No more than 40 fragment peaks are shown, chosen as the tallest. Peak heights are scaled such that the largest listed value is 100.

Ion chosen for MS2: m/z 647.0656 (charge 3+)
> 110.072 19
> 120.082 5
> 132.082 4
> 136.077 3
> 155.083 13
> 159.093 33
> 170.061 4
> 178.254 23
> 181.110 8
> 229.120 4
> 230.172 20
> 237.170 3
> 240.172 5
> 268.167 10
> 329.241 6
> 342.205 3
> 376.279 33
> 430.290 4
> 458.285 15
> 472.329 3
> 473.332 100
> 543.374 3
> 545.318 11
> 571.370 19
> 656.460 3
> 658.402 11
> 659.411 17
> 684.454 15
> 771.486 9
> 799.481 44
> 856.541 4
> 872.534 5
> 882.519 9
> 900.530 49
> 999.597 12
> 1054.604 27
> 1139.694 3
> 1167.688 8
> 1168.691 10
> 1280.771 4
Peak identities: 376.279 -> y1 +K[+229.1629], 473.332 -> y2 +P, 237.170 -> y2²⁺, 659.411 -> y3 +W, 329.241 -> b1 +[+229.1629]-V, 458.285 -> b2 +E, 571.370 -> b3 +L, 684.454 -> b4 +L, 799.481 -> b5 +D, 900.530 -> b6 +T, 1054.604 -> b8 +PG, 1167.688 -> b9 +L, 1280.771 -> b10 +L, 882.519 -> b6-H2O, 430.290 -> a2, 543.374 -> a3, 656.460 -> a4, 771.486 -> a5, 872.534 -> a6, 1139.694 -> a9, 155.083 -> int PG, 229.120 -> int LD, 268.167 -> int PGL, 342.205 -> int LLD, 159.093 -> immonium W, 230.172 -> cleaved tag, 1168.691 -> b9 isotope
Peptide: [+229.1629]-VELLDTPGLLWPK[+229.1629], probability 99%
Modified residues: a TMT 6/10/11-plex tag on the N-terminus and a TMT 6/10/11-plex tag on K13
Chemical formula: C87[13C]8H153N17[15N]2O23
Error: +7.9 ppm
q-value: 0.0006
From protein: Ribosome biogenesis GTPase A (Dhaf_3753, B8FRK9)
Residues: 166-178
Organism: Desulfitobacterium hafniense
Neutral mass: 1938.175 Da
Residues whose order the peaks leave open: P7-G8

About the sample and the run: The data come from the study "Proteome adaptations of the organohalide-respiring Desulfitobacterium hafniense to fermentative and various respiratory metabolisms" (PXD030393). This sample is of Desulfitobacterium hafniense DCB-2 origin. Sample conditions: strain: DCB-2; material: cells; extract: OFF-Gel peptide fraction; fraction: 01. Digestion protease: trypsin. Instrument: Orbitrap Fusion Lumos; fragmentation: HCD.